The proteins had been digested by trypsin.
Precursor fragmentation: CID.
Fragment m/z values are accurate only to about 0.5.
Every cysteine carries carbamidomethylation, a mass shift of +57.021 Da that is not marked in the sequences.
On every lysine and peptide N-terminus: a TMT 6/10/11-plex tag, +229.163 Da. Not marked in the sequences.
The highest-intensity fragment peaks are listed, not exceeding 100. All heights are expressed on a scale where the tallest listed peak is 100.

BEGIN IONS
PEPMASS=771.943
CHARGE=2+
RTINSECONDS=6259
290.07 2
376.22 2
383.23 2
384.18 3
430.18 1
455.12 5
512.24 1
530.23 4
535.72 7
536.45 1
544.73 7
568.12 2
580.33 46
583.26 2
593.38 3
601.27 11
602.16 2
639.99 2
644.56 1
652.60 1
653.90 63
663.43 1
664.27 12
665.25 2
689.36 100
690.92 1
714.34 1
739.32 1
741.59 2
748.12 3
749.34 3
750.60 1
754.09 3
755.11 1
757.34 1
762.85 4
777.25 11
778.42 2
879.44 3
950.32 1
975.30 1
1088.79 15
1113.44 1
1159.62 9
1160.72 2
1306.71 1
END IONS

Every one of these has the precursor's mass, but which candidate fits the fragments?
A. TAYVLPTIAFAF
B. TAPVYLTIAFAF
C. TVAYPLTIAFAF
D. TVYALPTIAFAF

Candidate D.

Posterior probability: 0.99
Fragment ions: 1088.79 b8, 664.27 b4, 777.25 b5, 1159.62 b9, 455.12 y4, 762.85 precursor-H2O 2+, 593.38 b3, 384.18 y3, 749.34 a5, 879.44 y8, 1160.72 b9 M+1, 778.42 b5 M+1, 665.25 b4 M+1